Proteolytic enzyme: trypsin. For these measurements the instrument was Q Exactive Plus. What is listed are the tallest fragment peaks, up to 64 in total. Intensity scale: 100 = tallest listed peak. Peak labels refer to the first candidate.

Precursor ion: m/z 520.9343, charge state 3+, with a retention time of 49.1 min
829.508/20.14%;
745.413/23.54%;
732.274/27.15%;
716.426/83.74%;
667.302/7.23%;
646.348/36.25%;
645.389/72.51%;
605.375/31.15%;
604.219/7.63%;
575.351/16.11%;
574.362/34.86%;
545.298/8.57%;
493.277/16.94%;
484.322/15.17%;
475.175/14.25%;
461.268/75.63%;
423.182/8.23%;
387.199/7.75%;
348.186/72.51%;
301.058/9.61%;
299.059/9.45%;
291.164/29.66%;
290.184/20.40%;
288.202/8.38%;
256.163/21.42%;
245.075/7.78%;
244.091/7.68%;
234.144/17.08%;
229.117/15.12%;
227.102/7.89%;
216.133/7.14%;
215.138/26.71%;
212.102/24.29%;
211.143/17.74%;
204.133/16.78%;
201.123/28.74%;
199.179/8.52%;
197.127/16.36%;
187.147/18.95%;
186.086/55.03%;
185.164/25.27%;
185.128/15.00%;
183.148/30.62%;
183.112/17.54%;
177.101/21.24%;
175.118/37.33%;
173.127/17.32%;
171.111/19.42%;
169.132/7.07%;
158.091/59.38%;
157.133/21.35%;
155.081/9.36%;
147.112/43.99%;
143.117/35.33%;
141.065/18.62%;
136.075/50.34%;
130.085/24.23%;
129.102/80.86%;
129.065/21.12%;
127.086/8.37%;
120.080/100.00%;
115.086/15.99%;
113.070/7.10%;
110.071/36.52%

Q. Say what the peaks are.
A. 716.426 [y(8)], 129.102 [y(1)-H2O], 461.268 [y(5)], 348.186 [y(4)], 645.389 [y(7)], 158.091 [a(2)], 186.086 [b(2)], 147.112 [y(1)], 291.164 [y(3)], 732.274 [b(7)], 130.085 [y(1)-NH3], 256.163 [int IAA], 829.508 [y(9)], 234.144 [y(2)], 475.175 [b(5)], 604.219 [b(6)], 216.133 [y(2)-H2O]

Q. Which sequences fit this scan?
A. NASSDEQIAAIIGGSK
Confidence: very strong

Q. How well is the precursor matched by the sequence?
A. The computed m/z is 520.9336; the error is therefore +1.3 ppm.